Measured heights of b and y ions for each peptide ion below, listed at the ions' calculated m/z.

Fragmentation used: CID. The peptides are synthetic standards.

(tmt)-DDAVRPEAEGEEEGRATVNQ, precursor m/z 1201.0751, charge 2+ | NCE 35
345.197	2	b1
460.224	7	b2
461.235	2	y4
531.261	3	b3
630.330	6	b4
688.374	2	y6
699.839	2	b11++
745.395	18	y7
759.837	2	y14++
786.431	6	b5
808.363	1	y15++
828.881	3	b13++
857.392	3	b14++
874.438	8	y8
886.414	3	y16++
935.442	9	b15++
971.467	96	y18++
1003.480	10	y9
1012.526	22	b7
1021.485	13	b17++
1028.980	100	y19++
1071.019	2	b18++
1128.041	56	b19++
1132.523	3	y10
1189.544	11	y11
1212.606	12	b9
1318.587	2	y12
1389.624	17	y13
1398.670	8	b11
1527.712	8	b12
1615.719	17	y15
1656.755	10	b13
1713.776	2	b14
1941.926	3	y18

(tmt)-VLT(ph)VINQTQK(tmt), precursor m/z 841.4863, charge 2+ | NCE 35
329.239	19	b1
376.276	39	y1
442.323	23	b2
480.787	4	y6++
504.334	14	y2
530.322	2	y7++
605.382	22	y3
620.829	6	y8++
623.337	8	b3
677.371	7	y9++
722.405	9	b4
733.441	27	y4
847.484	37	y5
949.532	12	b6
960.568	65	y6
1059.636	100	y7
1077.591	11	b7
1178.638	2	b8
1240.650	7	y8
1306.697	10	b9
1353.734	5	y9

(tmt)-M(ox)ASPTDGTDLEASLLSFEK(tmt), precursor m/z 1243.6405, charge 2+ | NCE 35
376.276	8	y1
377.206	3	b1
448.243	2	b2
505.318	4	y2
535.275	9	b3
652.387	8	y3
733.375	2	b5
739.419	18	y4
740.908	1	y11++
848.402	55	b6
852.503	12	y5
905.424	1	b7
965.587	6	y6
976.507	3	y16++
1006.471	2	b8
1020.023	2	y17++
1052.619	10	y7
1055.541	2	y18++
1121.498	18	b9
1123.656	23	y8
1234.582	3	b10
1252.699	4	y9
1363.625	11	b11
1365.783	37	y10
1434.662	4	b12
1480.810	7	y11
1521.694	2	b13
1581.857	1	y12
1634.778	2	b14
1638.879	100	y13
1747.862	10	b15
1753.906	4	y14
1834.894	2	b16
1854.953	2	y15
1952.006	17	y16
1981.963	2	b17

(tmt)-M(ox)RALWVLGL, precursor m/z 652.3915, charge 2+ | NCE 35
302.207	3	y3
359.218	1	b4++
377.206	3	b1
401.276	2	y4
452.257	7	b5++
464.292	7	y8++
501.791	15	b6++
533.307	4	b2
558.333	46	b7++
586.844	100	b8++
587.355	65	y5
604.344	5	b3
700.439	4	y6
717.428	3	b4
903.507	3	b5
927.577	4	y8
1002.576	5	b6
1115.660	1	b7